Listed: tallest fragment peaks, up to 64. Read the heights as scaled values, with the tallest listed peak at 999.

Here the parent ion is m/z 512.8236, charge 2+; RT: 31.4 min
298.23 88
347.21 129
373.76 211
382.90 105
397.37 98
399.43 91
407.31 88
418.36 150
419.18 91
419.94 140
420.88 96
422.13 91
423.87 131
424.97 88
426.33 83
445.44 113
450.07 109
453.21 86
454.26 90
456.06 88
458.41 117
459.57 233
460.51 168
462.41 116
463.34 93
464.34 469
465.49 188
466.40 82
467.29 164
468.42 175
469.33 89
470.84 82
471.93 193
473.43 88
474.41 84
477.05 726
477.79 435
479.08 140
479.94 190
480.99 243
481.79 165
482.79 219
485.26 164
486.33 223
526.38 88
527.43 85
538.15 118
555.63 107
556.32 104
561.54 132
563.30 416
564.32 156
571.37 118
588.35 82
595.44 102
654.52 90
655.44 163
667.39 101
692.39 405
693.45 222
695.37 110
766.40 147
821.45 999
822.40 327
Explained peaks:
mz,ion
407.31,y3
464.34,y4
563.30,y5
692.39,y6
821.45,y7
477.79,y8(2+)
465.49,y4 iso1
564.32,y5 iso1
693.45,y6 iso1
822.40,y7 iso1
Best candidate: AK(+4.03)EEVGLLR(+6.02)
Certainty: very strong
Modifications: a SILAC label on K2 and a heavy SILAC label on R9; Formula: C38[13C]6H75[2H]4N13O14; Calculated monoisotopic mass: 1023.6322 Da; Matched intensity: 33%; Bonds covered: 6 of 8; Protein match: Serine-protein kinase ATM (ATM, Q13315); Protein's organism: Homo sapiens; Neutral mass: 1023.633 Da

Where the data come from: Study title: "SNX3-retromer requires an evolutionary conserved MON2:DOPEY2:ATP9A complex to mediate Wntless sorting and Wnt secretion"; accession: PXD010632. Sample: Homo sapiens. The study identifies interaction partners of the retromer-associated sorting nexin SNX3 in human cells to understand how SNX3-retromer sorts the Wnt chaperone Wntless. GFP, GFP-SNX3 and GFP-SNX12 expressing RPE-1 cells were SILAC-labelled, immunoisolated with GFP traps, pooled and analysed together in one multiplexed LC-MS/MS dataset. Experimental condition: strain: RPE-1; material: cell lysate; extract: GFP nanotrap immunoprecipitation; silac channels: GFP (light), GFP-SNX3 (medium), GFP-SNX12 (heavy). Enzyme: trypsin. Measured on LTQ Orbitrap Velos (CID). Fragments were measured at unit resolution, so match them within 0.5 m/z.